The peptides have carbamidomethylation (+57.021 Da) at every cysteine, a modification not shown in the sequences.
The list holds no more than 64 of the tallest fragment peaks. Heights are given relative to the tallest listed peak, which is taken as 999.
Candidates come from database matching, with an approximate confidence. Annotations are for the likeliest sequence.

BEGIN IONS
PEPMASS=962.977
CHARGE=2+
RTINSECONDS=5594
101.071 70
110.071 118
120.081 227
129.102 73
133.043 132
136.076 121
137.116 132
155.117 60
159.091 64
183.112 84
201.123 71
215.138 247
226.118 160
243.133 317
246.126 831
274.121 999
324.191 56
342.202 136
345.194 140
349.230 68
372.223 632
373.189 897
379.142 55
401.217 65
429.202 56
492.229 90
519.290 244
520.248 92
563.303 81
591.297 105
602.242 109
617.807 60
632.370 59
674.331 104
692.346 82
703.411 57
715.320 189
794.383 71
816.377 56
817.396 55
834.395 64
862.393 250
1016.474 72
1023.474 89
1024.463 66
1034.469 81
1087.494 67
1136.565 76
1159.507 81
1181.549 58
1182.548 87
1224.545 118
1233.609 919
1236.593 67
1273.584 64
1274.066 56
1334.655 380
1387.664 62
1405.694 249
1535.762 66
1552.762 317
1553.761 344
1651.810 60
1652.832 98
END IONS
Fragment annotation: y3+ at 372.223, y4+ at 519.290, y5+ at 632.370, y6+ at 703.411, y8+ at 1023.474, y9+ at 1136.565, y10+ at 1233.609, y11+ at 1334.655, y12+ at 1405.694, y13+ at 1552.762, y14+ at 1651.810, b2+ at 274.121, b3+ at 373.189, b5+ at 591.297, b6+ at 692.346, y1-H2O+ at 129.102, b6-H2O+ at 674.331, a1+ at 133.043, a2+ at 246.126, a3+ at 345.194, a5+ at 563.303, internal PQ at 226.118, internal CALF at 492.229, internal PLCCA at 602.242, internal PLCCAL at 715.320, immonium Q at 101.071, immonium F at 120.081, y13+ isotope at 1553.761
Rank 1: CLVFATPLCCALFPQK
Assignment confidence: 0.99
Lower-ranked matches: none
Mods: only the fixed ones
Matched intensity: 70%

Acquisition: The sample originates from Homo sapiens. Conditions of this sample: extract: whole proteome; method: triplex SILAC (light/medium/heavy), basic reversed-phase fractionation, Q Exactive; silac mix: light lenalidomide 1 uM, medium lenalidomide 10 uM, heavy DMSO; fraction: 11. Fragmented using HCD.